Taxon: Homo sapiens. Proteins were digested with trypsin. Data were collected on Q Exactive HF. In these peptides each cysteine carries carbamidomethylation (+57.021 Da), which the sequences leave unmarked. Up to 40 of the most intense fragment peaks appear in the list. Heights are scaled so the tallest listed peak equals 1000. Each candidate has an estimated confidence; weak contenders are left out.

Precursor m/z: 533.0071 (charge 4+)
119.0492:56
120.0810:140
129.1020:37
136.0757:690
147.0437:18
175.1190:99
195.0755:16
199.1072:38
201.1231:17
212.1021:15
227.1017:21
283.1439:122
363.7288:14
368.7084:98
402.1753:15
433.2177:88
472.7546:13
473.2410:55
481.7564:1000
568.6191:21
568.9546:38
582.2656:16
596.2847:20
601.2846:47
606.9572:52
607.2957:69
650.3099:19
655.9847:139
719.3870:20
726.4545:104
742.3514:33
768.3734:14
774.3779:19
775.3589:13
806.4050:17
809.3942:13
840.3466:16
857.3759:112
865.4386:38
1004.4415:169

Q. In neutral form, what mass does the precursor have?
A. Using (m/z − 1.00728) × 4, the mass is 2127.999 Da.

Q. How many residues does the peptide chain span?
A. Length: 16 residues.

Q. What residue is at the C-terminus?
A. Arginine, i.e. R.

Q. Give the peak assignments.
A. [(175.1190, "y(1) +R"), (368.7084, "y(5)^2"), (481.7564, "y(7)^2 +PE"), (596.2847, "y(9)^2 +ND"), (774.3779, "y(12)^2 +INE"), (568.6191, "y(13)^3 +R"), (606.9572, "y(14)^3 +D"), (655.9847, "y(15)^3 +F"), (582.2656, "b(4)"), (809.3942, "b(6) +IN"), (719.3870, "y(5)-NH3"), (472.7546, "y(7)-H2O^2"), (473.2410, "y(7)-NH3^2"), (283.1439, "a(2)"), (199.1072, "int PE-CO"), (227.1017, "int PE"), (120.0810, "immonium F"), (136.0757, "immonium Y"), (568.9546, "y(13)^3 M+1"), (607.2957, "y(14)^3 M+1")]

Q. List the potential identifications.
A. YFDRINENDPEYIRER, near certain, 99%

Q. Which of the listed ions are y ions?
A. y1, y5, y7, y9, y12, y13, y14 and y15.